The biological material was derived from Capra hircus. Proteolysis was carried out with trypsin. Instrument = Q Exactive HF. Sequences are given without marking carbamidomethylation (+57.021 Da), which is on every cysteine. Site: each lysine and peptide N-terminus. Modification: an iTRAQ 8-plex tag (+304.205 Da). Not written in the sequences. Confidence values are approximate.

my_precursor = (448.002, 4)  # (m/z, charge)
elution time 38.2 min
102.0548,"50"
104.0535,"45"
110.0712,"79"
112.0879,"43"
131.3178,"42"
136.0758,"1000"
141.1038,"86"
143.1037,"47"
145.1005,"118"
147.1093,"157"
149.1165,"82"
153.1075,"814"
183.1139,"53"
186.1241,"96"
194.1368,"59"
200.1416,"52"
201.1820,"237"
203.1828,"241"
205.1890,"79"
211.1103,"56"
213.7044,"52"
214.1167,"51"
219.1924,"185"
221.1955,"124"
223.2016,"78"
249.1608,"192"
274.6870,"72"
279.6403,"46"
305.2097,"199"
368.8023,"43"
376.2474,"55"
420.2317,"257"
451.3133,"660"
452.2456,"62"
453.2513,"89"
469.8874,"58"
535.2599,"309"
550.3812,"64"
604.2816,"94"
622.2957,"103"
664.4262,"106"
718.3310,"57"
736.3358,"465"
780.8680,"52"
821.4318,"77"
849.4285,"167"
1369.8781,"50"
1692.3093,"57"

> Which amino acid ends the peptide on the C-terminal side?
K, lysine.

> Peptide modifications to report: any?
None.

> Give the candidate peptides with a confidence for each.
DDSNLYINVK
Conf.: firm

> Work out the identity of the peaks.
y1 +K at 451.31 | y2 +V at 550.38 | y3 +N at 664.43 | b1 +D at 420.23 | b2 +D at 535.26 | b3 +S at 622.30 | b4 +N at 736.34 | b5 +L at 849.43 | b3-H2O at 604.28 | b4-H2O at 718.33 | internal NV-CO at 186.12 | internal NV at 214.12 | imm Y at 136.08 | cleaved tag at 305.21

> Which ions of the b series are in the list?
b1, b2, b3, b4 and b5.

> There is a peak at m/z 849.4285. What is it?
The ion observed at m/z 849.4285 is b5. It represents the first 5 residues (DDSNL), charge 1+.

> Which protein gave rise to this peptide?
C-1-tetrahydrofolate synthase, cytoplasmic (MTHFD1, A0A452DNI3), residues 47 to 56; it is shared, with other genes numbering 3.

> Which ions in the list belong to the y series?
y1, y2 and y3.